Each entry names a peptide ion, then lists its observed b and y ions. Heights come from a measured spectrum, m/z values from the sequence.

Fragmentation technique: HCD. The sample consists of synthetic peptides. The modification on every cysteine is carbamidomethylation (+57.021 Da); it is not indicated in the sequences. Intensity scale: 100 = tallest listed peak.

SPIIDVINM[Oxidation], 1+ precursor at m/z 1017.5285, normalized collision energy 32
166.053 14 y1
185.092 16 b2
280.096 38 y2
298.176 52 b3
393.180 9 y3
411.260 24 b4
526.287 100 b5
625.356 87 b6
738.440 13 b7

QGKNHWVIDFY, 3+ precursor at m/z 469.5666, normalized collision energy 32
182.081 100 y1
329.150 4 y2
376.185 9 b6(2+)
425.720 9 b7(2+)
539.775 13 b9(2+)
565.284 11 b5
850.432 3 b7

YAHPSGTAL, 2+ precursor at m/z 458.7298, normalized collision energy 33
132.102 100 y1
203.139 26 y2
278.629 1 b5(2+)
307.140 1 b6(2+)
357.664 1 b7(2+)
372.167 96 b3
469.219 3 b4
545.293 2 y6
556.251 3 b5
613.273 9 b6
714.321 26 b7
753.389 1 y8
785.358 20 b8

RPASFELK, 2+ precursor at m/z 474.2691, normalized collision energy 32
147.113 35 y1
254.161 1 b2
260.197 32 y2
280.153 1 b5(2+)
325.198 1 b3
344.674 2 b6(2+)
389.239 1 y3
396.219 2 y7(2+)
401.216 1 b7(2+)
412.230 6 b4
536.308 1 y4
559.299 18 b5
623.340 1 y5
688.341 100 b6
694.377 1 y6
791.430 5 y7
801.425 23 b7

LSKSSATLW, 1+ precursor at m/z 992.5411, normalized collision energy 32
205.097 13 y1
329.218 37 b3
416.250 44 b4
503.282 20 b5
574.320 70 b6
675.367 100 b7
788.451 100 b8
792.425 26 y7

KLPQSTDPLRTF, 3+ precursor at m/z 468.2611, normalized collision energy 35
166.086 5 y1
234.152 2 b4(2+)
242.186 8 b2
267.134 2 y2
268.663 4 y4(2+)
317.190 38 y5(2+)
339.239 2 b3
374.703 1 y6(2+)
423.235 10 y3
467.298 7 b4
536.319 29 y4
554.330 3 b5
581.299 1 y10(2+)
619.349 1 b11(2+)
633.372 100 y5
655.377 1 b6
748.399 12 y6
770.404 6 b7
849.446 2 y7
936.479 3 y8

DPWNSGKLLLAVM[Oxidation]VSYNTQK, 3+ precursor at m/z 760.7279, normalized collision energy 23
147.113 24 y1
376.219 6 y3
493.734 30 y8(2+)
543.268 47 y9(2+)
562.809 28 b10(2+)
578.787 19 y10(2+)
598.327 57 b11(2+)
635.329 7 y11(2+)
647.861 38 b12(2+)
653.325 32 y5
721.379 72 b13(2+)
740.357 100 y6
770.913 40 b14(2+)
814.429 21 b15(2+)
839.426 76 y7
898.442 86 b8
941.509 19 y17(2+)
986.461 66 y8
1085.530 21 y9
1124.610 12 b10
1195.647 25 b11

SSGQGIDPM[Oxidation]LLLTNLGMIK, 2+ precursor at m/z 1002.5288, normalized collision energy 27
260.197 17 y2
360.151 18 b4
417.173 11 b5
448.259 13 y4
530.257 19 b6
645.284 48 b7
680.391 26 y12(2+)
776.433 26 y7
889.518 25 y8
915.497 17 y17(2+)
1359.774 100 y12
1474.801 60 y13
1644.906 14 y15

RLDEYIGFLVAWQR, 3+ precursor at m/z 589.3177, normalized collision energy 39
175.119 35 y1
245.132 2 y3(2+)
270.192 3 b2
303.178 9 y2
385.219 19 b3
424.219 4 b7(2+)
489.257 45 y3
514.262 36 b4
560.294 100 y4
659.362 94 y5
677.325 61 b5
772.446 29 y6
790.409 13 b6
847.431 89 b7
919.515 9 y7
976.536 26 y8
994.499 53 b8
1107.583 18 b9
1277.689 2 b11

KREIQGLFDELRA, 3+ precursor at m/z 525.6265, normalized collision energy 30
143.105 1 b2(2+)
207.627 1 b3(2+)
246.156 3 y2
264.169 2 b4(2+)
285.203 1 b2
302.158 1 y5(2+)
328.198 5 b5(2+)
356.709 11 b6(2+)
359.240 23 y3
375.693 20 y6(2+)
413.251 40 b7(2+)
414.246 4 b3
432.235 2 y7(2+)
460.745 1 y8(2+)
486.785 10 b8(2+)
488.283 33 y4
524.775 1 y9(2+)
527.330 6 b4
544.298 10 b9(2+)
603.310 81 y5
608.820 5 b10(2+)
655.389 12 b5
665.362 1 b11(2+)
712.410 20 b6
723.889 3 y12(2+)
750.378 100 y6
825.494 19 b7
863.462 5 y7
920.484 19 y8
972.562 1 b8
1048.542 1 y9